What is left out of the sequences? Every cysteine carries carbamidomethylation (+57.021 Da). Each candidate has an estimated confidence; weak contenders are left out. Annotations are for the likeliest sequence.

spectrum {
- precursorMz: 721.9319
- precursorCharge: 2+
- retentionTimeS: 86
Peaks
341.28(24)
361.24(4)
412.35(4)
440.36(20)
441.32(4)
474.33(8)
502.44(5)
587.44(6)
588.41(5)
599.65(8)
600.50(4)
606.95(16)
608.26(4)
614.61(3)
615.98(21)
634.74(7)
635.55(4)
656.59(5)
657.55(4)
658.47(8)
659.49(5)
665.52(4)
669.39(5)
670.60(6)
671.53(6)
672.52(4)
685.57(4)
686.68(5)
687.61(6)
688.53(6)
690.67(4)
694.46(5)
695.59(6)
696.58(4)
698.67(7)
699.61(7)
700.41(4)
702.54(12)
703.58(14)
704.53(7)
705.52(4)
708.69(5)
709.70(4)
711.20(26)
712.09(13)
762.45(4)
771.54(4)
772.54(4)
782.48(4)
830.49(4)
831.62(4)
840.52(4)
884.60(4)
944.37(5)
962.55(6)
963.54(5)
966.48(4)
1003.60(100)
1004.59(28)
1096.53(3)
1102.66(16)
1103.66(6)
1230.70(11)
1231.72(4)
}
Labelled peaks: 688.53 [y6]; 1003.60 [y9]; 1102.66 [y10]; 1230.70 [y11]; 615.98 [y11++]; 341.28 [b3]; 440.36 [b4]; 884.60 [b8]; 606.95 [y11-H2O++]; 412.35 [a4]; 441.32 [b4 iso1]; 1004.59 [y9 iso1]; 1103.66 [y10 iso1]; 1231.72 [y11 iso1]
Match: IVQVPFAELVLSK (prob. 99%)
Modifications: none | Elemental formula: C69H115N15O18 | Theoretical neutral mass: 1441.8545 Da | Error: -3.6 ppm | Intensity explained: 47% | Backbone bonds with an ion: 5 of 12 | Precursor neutral mass: 1441.849 Da | Residues whose order the peaks leave open: I1-V2, P5-A7, L9-K13

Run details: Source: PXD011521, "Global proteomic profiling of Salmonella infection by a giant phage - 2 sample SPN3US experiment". Proteolytic enzyme: trypsin. The spectra were recorded on LTQ Orbitrap Velos. The fragment scans are low resolution (about ±0.5 m/z).